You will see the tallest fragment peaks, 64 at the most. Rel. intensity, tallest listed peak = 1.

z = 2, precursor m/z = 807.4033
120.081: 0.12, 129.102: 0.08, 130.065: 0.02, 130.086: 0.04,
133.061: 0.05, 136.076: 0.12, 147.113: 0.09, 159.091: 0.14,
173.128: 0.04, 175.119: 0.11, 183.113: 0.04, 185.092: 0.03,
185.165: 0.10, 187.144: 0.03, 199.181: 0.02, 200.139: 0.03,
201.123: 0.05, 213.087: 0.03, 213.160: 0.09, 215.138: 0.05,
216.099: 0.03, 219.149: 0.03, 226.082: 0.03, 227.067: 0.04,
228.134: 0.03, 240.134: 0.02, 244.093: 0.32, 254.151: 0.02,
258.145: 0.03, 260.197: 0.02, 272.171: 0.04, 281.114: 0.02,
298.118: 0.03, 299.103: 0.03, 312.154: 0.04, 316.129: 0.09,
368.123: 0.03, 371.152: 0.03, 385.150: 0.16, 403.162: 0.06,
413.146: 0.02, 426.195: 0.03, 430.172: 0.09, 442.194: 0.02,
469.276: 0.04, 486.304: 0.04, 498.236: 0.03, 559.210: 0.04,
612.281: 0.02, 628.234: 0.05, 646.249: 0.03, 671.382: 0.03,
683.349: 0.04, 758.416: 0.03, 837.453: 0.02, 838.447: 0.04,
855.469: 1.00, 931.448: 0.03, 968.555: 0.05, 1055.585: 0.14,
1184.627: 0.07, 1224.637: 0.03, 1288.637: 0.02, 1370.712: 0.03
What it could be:
- DQWESIPSGGAPLTR: very high
Mods: none
Formula: C70H108N20O24
Matched intensity: 68%
Bonds covered: 9 of 14
Protein's organism: Caenorhabditis elegans
Peak assignments: [(855.469, "y9"), (244.093, "b2"), (385.150, "internal WES-H2O"), (159.091, "immonium W"), (1055.585, "y11"), (175.119, "y1"), (316.129, "internal WE"), (430.172, "b3"), (1184.627, "y12"), (403.162, "internal WES"), (201.123, "internal SI"), (628.234, "b5-H2O"), (968.555, "y10"), (215.138, "internal LT"), (486.304, "y4"), (559.210, "b4"), (183.113, "internal SI-H2O"), (173.128, "internal SI-CO"), (469.276, "y4-NH3"), (227.067, "b2-NH3"), (838.447, "y9-NH3"), (1370.712, "y13"), (185.092, "internal PS"), (758.416, "y8"), (187.144, "internal LT-CO"), (646.249, "b5"), (216.099, "a2"), (671.382, "y7"), (226.082, "b2-H2O"), (298.118, "internal WE-H2O"), (837.453, "y9-H2O"), (413.146, "b3-NH3")]

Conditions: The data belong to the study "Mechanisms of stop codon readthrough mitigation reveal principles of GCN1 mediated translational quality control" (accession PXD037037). Species listed for the study: Caenorhabditis elegans and Homo sapiens. Proteolysis was carried out with trypsin. The measurements used Q Exactive HF as the mass spectrometer and HCD for fragmentation.